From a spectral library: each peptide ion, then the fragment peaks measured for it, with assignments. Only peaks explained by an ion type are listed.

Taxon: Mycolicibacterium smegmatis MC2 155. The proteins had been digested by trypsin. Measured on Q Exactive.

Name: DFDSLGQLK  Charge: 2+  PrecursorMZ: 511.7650
	[84.045,5] <Q-NH3 immonium>
	[84.082,13] <K-NH3 immonium>
	[86.097,43] <L/I immonium>
	[88.040,11] <a1>
	[101.072,4] <Q immonium>
	[120.081,45] <F immonium>
	[129.102,19] <y1-H2O>
	[130.086,11] <y1-NH3>
	[147.113,15] <y1>
	[173.128,5] <int(SL-CO)>
	[183.113,5] <int(SL-H2O)>
	[186.088,12] <int(GQ)>
	[201.124,9] <int(SL)>
	[203.066,4] <int(DS)>
	[235.108,100] <a2>
	[245.094,3] <b2-H2O>
	[260.198,11] <y2>
	[263.103,14] <b2>
	[299.172,8] <int(LGQ)>
	[445.277,16] <y4>
	[558.357,5] <y5>
	[645.394,14] <y6>
	[760.420,16] <y7>
ID confidence: 99%

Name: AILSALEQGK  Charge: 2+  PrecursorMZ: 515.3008
	[84.045,3] <E-H2O immonium>
	[84.081,6] <K-NH3 immonium>
	[86.097,100] <L/I immonium>
	[101.072,4] <Q immonium>
	[129.103,9] <y1-H2O>
	[147.113,4] <y1>
	[157.134,75] <a2>
	[183.113,9] <int(LS-H2O)>
	[185.129,29] <b2>
	[201.124,5] <int(LS)>
	[204.134,7] <y2>
	[243.135,4] <int(LE)>
	[254.150,8] <int(LSA-H2O)>
	[272.160,4] <int(LSA)>
	[314.182,7] <y6-H2O++>
	[315.164,9] <y3-NH3>
	[332.194,8] <y3>
	[401.205,3] <int(SALE)>
	[443.225,5] <y4-H2O>
	[461.239,7] <y4>
	[574.317,5] <y5>
	[645.358,7] <y6>
	[732.391,16] <y7>
	[845.478,10] <y8>
ID confidence: 99%

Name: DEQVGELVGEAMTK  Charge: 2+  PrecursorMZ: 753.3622
	[129.102,12] <y1-H2O>
	[147.113,13] <y1>
	[217.082,35] <a2>
	[240.099,9] <int(GEA-H2O)>
	[245.077,48] <b2>
	[248.161,17] <y2>
	[258.109,19] <int(GEA)>
	[286.143,11] <int(VGE)>
	[300.155,100] <int(GEL)>
	[355.125,9] <b3-H2O>
	[373.135,43] <b3>
	[379.202,16] <y3>
	[450.239,16] <y4>
	[618.284,86] <y6-H2O>
	[636.307,28] <y6>
	[735.367,22] <y7>
	[959.479,91] <y9-H2O>
	[1034.521,35] <y10>
ID confidence: 99%

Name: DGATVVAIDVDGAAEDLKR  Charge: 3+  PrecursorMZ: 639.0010
	[143.119,12] <int(VA-CO)>
	[145.062,18] <a2>
	[155.083,7] <int(AT-H2O)>
	[157.135,24] <int(AI-CO)>
	[171.114,23] <int(VA)>
	[171.150,13] <int(VV-CO)>
	[173.057,78] <b2>
	[173.093,10] <int(AT)>
	[173.130,31] <int(TV-CO)>
	[175.120,40] <y1>
	[183.114,8] <int(TV-H2O)>
	[185.130,15] <int(AI)>
	[187.109,24] <int(DV-CO)>
	[199.145,19] <int(VV)>
	[201.125,31] <int(TV)>
	[215.103,12] <int(DV)>
	[216.099,9] <a3>
	[229.119,16] <int(ID)>
	[244.094,46] <b3>
	[270.183,12] <int(VVA)>
	[300.157,30] <int(AID)>
	[300.193,12] <int(TVV)>
	[303.216,8] <y2>
	[327.132,68] <b4-H2O>
	[345.142,19] <b4>
	[371.233,12] <int(ATVV)>
	[399.226,16] <int(VAID)>
	[416.301,39] <y3>
	[426.202,28] <b5-H2O>
	[487.752,6] <y9++>
	[525.271,7] <b6-H2O>
	[531.330,20] <y4>
	[537.284,7] <y10++>
	[594.801,11] <y11++>
	[651.344,11] <y12++>
	[660.371,20] <y5>
	[686.862,11] <y13++>
	[731.410,44] <y6>
	[736.395,16] <y14++>
	[802.446,16] <y7>
	[824.420,6] <b9-H2O>
	[842.449,7] <y8-NH3>
	[859.469,100] <y8>
	[957.479,10] <y9-NH3>
	[974.497,95] <y9>
	[1073.566,40] <y10>
	[1170.586,6] <y11-H2O>
	[1171.566,6] <y11-NH3>
	[1188.594,63] <y11>
	[1301.678,15] <y12>
	[1372.714,13] <y13>
ID confidence: 99%

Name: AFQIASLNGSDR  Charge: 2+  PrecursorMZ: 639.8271
	[101.072,63] <Q immonium>
	[112.088,8] <R-NH3 immonium>
	[120.081,100] <F immonium>
	[158.093,11] <y1-NH3>
	[175.119,44] <y1>
	[191.118,36] <a2>
	[219.113,21] <b2>
	[347.172,24] <b3>
	[434.203,9] <y4>
	[521.769,8] <y10-H2O++>
	[531.220,7] <y5-NH3>
	[548.242,15] <y5>
	[661.326,10] <y6>
	[748.358,28] <y7>
	[819.396,53] <y8>
	[932.482,32] <y9>
	[1060.547,7] <y10>
ID confidence: 99%